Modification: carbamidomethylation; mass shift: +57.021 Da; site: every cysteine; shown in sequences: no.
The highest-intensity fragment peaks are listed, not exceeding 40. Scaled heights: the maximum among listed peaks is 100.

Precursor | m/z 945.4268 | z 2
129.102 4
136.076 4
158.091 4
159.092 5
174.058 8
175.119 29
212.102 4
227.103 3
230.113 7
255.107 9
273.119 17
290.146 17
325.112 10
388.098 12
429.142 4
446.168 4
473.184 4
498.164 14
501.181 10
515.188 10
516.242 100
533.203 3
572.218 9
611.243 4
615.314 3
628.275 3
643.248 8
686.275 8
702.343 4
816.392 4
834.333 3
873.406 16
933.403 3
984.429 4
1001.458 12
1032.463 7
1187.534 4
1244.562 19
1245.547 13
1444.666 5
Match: [Carbamyl]-MDRSLGWQGNSVPEDR (90%)
Calculated mass: 1888.8486 Da | Error: -5.1 ppm | Cleavages seen: 11 of 15 | Protein's organism: Homo sapiens | Precursor neutral mass: 1888.839 Da | Order not shown by the fragments: M1-R3, S4-L5, P13-E14
Peak labels:
| m/z | ion |
|---|---|
| 158.09 | y1-NH3 |
| 159.09 | imm W |
| 175.12 | y1 |
| 227.10 | internal PE |
| 273.12 | y2-NH3 |
| 290.15 | y2 |
| 516.24 | y4 |
| 615.31 | y5 |
| 702.34 | y6 |
| 816.39 | y7 |
| 873.41 | y8 |
| 984.43 | y9-NH3 |
| 1001.46 | y9 |
| 1187.53 | y10 |
| 1244.56 | y11 |
| 1444.67 | y13 |

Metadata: The origin of the sample is Homo sapiens. Sample details: run type: fraction series; material: post-mortem brain tissue; clinical group: dementia; fraction: ERLIC fraction 18. The proteins had been digested by trypsin. MS2 fragmentation method: HCD.